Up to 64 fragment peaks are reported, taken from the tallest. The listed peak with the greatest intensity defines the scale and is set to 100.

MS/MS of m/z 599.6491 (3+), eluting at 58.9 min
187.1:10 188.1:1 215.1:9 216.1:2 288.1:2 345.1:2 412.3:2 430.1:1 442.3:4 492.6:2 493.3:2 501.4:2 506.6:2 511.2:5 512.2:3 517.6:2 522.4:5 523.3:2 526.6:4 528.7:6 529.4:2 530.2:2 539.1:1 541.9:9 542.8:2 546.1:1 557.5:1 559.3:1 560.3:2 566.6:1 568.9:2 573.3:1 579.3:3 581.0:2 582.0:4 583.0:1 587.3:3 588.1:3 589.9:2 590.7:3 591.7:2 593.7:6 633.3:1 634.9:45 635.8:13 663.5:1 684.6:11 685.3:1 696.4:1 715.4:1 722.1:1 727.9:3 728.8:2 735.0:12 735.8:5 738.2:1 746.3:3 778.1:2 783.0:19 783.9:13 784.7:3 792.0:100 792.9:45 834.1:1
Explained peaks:
y2+	288.1
y7++	442.3
y9++	541.9
y10++	634.9
y11++	684.6
y12++	735.0
y13++	792.0
b2+	215.1
b5+	529.4
y13-H2O++	783.0
b5-H2O+	511.2
a2+	187.1
Sequences that fit: {"TLNTVWAQHLSEELR": "99%"}
Modified residues: none; Elemental formula: C79H125N23O25; Intensity explained: 56%; Cleavages seen: 7 of 14; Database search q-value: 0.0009; Observed mass: 1795.925 Da

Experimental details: Digested with trypsin. Fragmented using CID. The fragment scans are low resolution (about ±0.5 m/z).